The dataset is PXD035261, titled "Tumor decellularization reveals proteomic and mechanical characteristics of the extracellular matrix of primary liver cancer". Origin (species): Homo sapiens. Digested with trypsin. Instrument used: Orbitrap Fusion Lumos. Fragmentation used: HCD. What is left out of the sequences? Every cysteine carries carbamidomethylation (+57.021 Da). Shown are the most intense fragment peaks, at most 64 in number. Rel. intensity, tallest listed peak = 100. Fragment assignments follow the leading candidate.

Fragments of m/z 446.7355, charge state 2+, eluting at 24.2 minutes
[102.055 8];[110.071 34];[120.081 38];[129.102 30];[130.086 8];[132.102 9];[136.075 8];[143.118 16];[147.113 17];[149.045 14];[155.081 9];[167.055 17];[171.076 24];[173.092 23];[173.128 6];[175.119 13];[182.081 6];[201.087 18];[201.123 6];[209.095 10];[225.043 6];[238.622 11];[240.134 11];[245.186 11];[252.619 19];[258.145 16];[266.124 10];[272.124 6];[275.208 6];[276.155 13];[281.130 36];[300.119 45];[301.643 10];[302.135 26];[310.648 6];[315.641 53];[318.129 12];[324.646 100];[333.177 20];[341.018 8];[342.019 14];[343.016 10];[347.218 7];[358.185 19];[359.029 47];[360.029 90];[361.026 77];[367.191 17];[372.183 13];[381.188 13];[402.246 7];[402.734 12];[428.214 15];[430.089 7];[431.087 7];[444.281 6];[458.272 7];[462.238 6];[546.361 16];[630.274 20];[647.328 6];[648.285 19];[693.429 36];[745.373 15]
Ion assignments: y1 = 132.102, y2 = 245.186, b2 = 266.124, b4++ = 252.619, b5++ = 281.130, b6 = 648.285, b6++ = 324.646, b7++ = 381.188, b5-H2O++ = 272.124, b6-H2O = 630.274, b6-H2O++ = 315.641, b7-H2O++ = 372.183, internal-GSL-H2O = 240.134, internal-GSL = 258.145, imm(H) = 110.071
Candidate peptides:
#1 HQTHGSLL (high)
Monoisotopic mass: 891.4563 Da | Share of listed intensity explained: 30% | Backbone bonds with an ion: 5 of 7 | Source protein: Basement membrane-specific heparan sulfate proteoglycan core protein (HSPG2, P98160) | Species: Homo sapiens | Precursor neutral mass: 891.456 Da | Termini: one end was not made by the enzyme | Residues the ladder does not order: H1-Q2, T3-H4